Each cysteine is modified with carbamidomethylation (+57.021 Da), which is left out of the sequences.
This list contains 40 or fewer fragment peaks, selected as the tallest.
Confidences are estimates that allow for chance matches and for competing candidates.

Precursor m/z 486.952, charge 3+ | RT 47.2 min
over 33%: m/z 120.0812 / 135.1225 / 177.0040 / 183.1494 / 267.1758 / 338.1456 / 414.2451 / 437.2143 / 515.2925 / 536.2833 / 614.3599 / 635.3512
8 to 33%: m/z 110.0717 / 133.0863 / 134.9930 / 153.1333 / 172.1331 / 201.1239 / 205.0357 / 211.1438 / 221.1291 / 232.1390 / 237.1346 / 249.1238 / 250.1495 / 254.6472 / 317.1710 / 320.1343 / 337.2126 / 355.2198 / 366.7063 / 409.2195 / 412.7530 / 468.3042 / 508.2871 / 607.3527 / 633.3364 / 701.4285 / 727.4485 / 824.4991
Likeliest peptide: AEHVVVPIVTFNK(+6.02)
Assignment confidence: confident, 99%
PTMs: a heavy SILAC label on K13
Molecular formula: C62[13C]6H109N17O18
Cleavages seen: 10 of 12
What each peak is:
110.0717,Imm-H
120.0812,Imm-F
135.1225,y1-H2O
153.1333,y1
183.1494,internal-PI-CO
201.1239,internal-VT
211.1438,internal-PI
221.1291,internal-TF-CO
237.1346,internal-HV
249.1238,internal-TF
250.1495,y2-NH3
267.1758,y2
320.1343,b3-H2O
338.1456,b3
355.2198,y6-H2O++
366.7063,b7++
409.2195,a4
412.7530,y7++
414.2451,y3
437.2143,b4
508.2871,a5
515.2925,y4
536.2833,b5
607.3527,a6
614.3599,y5
635.3512,b6
727.4485,y6
824.4991,y7

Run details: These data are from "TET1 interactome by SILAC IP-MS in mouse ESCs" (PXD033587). Species: Mus musculus. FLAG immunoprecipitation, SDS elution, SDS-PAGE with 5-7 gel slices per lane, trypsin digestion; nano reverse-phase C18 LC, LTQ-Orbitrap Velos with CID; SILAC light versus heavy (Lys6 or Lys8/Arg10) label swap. Conditions of this sample: material: embryonic stem cells; silac mix: Tet1 FLAG IP (light) vs empty vector IP (heavy). Enzymatic digestion was performed using trypsin. Instrument = LTQ Orbitrap Velos; fragmentation = HCD.